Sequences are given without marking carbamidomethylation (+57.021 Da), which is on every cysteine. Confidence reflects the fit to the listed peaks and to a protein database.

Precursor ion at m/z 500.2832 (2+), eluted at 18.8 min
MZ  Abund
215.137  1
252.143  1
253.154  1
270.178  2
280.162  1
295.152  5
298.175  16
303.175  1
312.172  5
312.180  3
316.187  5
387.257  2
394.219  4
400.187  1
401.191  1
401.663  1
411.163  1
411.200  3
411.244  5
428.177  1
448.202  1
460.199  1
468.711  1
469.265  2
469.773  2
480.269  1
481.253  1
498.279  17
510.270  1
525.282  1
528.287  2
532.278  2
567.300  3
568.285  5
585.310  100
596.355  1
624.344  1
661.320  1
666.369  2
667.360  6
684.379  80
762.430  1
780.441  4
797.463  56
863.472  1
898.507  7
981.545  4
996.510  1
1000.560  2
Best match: TTLVSSVHR
Estimated confidence: 0.99
Elemental formula: C42H74N14O14 | Calculated mass: 998.5509 Da | Error: +1.0 ppm | Share of listed intensity explained: 86% | Protein: pyridoxal kinase (CCNA_00256, A0A0H3C5I0) | Species: Caulobacter vibrioides | Neutral mass: 998.552 Da
Annotation: y2 (312.180); y3 (411.244); y4 (498.279); y5 (585.310); y6 (684.379); y7 (797.463); y8 (898.507); b3 (316.187); y2-NH3 (295.152); y3-NH3 (394.219); y4-H2O (480.269); y4-NH3 (481.253); y5-H2O (567.300); y5-NH3 (568.285); y6-H2O (666.369); y7-NH3 (780.441); b3-H2O (298.175); internal-TL (215.137); internal-SSVH (411.200)

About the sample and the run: Origin (species): Caulobacter vibrioides NA1000. Recorded for this sample: strain: NA1000; material: whole cells. Digestion protease: trypsin. Recorded on timsTOF Pro.